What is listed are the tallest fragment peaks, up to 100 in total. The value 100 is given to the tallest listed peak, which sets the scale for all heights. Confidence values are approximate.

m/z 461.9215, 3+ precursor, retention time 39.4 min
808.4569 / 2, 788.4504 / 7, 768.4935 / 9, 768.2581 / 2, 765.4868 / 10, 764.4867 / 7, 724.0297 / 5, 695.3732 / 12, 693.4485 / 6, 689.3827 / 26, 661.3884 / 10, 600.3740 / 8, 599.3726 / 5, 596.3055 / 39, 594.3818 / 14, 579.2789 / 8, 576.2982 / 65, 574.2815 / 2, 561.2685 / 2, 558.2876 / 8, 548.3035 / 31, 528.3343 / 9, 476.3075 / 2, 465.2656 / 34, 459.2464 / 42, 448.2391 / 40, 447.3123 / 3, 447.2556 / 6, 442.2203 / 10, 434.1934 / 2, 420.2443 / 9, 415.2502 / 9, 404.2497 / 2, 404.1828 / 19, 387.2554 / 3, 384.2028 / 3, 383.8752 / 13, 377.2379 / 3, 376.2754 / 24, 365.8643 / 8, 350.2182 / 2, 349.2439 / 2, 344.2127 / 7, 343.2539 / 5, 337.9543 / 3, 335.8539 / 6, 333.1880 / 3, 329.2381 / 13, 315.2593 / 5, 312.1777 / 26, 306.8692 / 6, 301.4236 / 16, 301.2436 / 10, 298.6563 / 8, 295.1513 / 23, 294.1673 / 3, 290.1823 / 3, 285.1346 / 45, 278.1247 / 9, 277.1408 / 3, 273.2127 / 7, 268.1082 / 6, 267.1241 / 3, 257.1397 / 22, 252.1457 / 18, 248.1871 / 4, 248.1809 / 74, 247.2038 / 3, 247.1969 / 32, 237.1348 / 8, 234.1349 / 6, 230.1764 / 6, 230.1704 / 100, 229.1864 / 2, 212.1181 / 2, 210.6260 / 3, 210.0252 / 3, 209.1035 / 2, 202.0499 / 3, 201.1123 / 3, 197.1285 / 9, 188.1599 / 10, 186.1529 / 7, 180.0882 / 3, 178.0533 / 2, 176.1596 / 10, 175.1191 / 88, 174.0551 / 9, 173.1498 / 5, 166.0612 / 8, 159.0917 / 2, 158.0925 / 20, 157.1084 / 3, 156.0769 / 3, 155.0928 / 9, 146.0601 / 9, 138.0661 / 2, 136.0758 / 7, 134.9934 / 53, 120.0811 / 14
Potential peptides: {"[TMT6plex]-W[Dioxidation]QIVHFHR": "90%"}
Mods: a TMT 6/10/11-plex tag on the N-terminus and dioxidation on W1
Elemental formula: C62[13C]4H95N18[15N]O14
Matched intensity: 46%
Bonds covered: 7 of 7
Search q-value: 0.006
Measured neutral mass: 1382.743 Da
Order not shown by the fragments: none
Peaks accounted for: [(120.0811, "immonium F"), (157.1084, "y1-18"), (158.0925, "y1-17"), (159.0917, "immonium W"), (175.1191, "y1"), (230.1704, "cleaved tag"), (294.1673, "y2-18"), (295.1513, "y2-17"), (298.6563, "y4(2+)"), (312.1777, "y2"), (350.2182, "internal-IVH"), (384.2028, "internal-VHF"), (420.2443, "a1"), (442.2203, "y3-17"), (448.2391, "b1"), (459.2464, "y3"), (548.3035, "a2"), (558.2876, "b2-18"), (576.2982, "b2"), (579.2789, "y4-17"), (596.3055, "y4"), (661.3884, "a3"), (689.3827, "b3"), (695.3732, "y5"), (788.4504, "b4"), (808.4569, "y6")]

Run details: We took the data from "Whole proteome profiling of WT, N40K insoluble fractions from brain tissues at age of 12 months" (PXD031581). Organism: Mus musculus. Sample conditions: run type: fraction series; material: hippocampus; time: 12 months of age; extract: RIPA-insoluble fraction (8 M urea, 2% SDS); tmt mix: wild type and N40K transgenic; fraction: 33. Protein digestion was performed with trypsin. Which instrument and fragmentation? Q Exactive HF and HCD.